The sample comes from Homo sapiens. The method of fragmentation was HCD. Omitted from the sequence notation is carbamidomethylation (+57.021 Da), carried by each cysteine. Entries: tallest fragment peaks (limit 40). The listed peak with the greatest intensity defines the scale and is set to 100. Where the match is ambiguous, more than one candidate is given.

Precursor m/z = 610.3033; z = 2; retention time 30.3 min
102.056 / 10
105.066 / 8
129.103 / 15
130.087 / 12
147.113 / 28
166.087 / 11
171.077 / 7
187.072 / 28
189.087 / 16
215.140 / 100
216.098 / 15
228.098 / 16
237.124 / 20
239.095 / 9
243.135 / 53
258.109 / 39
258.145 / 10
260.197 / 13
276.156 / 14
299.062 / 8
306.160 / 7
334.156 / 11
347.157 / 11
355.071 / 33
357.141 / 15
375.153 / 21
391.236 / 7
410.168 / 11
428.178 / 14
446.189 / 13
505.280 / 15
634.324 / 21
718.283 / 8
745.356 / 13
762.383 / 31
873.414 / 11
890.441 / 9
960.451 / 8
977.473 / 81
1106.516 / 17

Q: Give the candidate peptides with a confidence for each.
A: {"LESQQENMIK": "99%"}

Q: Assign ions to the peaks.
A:
215.140 a2
977.473 y8
243.135 b2
258.109 internal QE
762.383 y6
147.113 y1
634.324 y5
1106.516 y9
129.103 y1-H2O
505.280 y4
216.098 internal SQ
745.356 y6-NH3
260.197 y2
130.087 y1-NH3
873.414 y7-NH3
102.056 imm(E)
890.441 y7
960.451 y8-NH3
391.236 y3

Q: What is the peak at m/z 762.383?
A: m/z 762.383, ion y6, the last 6 residues (QENMIK), charge 1+.

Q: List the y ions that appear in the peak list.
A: y1, y2, y3, y4, y5, y6, y7, y8 and y9.

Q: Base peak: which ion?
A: The identity of the m/z 215.140 peak is a2: the first 2 residues (LE), charge 1+, minus CO.